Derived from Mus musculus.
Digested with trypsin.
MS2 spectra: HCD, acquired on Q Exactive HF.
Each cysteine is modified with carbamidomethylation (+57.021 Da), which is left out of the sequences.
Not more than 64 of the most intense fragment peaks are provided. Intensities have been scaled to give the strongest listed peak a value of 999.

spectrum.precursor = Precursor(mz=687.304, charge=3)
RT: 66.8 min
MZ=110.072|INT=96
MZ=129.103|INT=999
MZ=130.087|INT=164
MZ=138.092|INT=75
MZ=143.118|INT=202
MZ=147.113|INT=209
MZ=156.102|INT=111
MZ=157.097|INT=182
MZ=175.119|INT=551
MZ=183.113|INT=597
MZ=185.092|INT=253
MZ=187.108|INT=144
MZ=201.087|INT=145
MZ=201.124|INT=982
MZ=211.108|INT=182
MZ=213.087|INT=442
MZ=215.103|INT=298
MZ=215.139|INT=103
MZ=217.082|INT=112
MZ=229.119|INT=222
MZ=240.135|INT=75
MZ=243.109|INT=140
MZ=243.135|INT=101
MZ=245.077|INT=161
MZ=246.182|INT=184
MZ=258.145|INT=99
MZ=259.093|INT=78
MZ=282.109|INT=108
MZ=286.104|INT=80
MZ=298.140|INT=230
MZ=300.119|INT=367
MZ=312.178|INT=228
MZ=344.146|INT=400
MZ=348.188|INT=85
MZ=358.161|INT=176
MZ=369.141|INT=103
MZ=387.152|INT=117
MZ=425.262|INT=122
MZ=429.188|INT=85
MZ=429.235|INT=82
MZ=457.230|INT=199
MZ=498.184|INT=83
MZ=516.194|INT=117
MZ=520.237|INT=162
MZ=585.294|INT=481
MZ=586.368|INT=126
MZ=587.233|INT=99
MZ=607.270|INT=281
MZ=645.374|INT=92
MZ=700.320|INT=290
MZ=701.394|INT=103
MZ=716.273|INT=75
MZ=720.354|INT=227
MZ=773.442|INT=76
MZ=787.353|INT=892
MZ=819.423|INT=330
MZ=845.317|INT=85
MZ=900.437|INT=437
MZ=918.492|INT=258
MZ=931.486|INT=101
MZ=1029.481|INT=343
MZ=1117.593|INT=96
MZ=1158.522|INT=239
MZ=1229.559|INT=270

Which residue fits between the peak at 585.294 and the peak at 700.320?
Gap of 115.026 observed, consistent with residue mass 115.027 for aspartate (D).

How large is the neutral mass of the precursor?
That works out to 2058.890 Da: (m/z − 1.00728) × 3.

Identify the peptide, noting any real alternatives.
1. EVSPDSSEAEELSDCLHR, probability 0.99

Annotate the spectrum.
110.072: imm H, 175.119: y1, 201.124: a2, 211.108: b2-H2O, 229.119: b2, 282.109: internal SPD-H2O, 298.140: b3-H2O, 300.119: internal SPD, 312.178: y2, 387.152: internal SPDS, 425.262: y3, 516.194: internal PDSSE, 585.294: y4, 587.233: internal PDSSEA, 700.320: y5, 787.353: y6, 900.437: y7, 1029.481: y8, 1158.522: y9, 1229.559: y10

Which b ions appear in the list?
b2.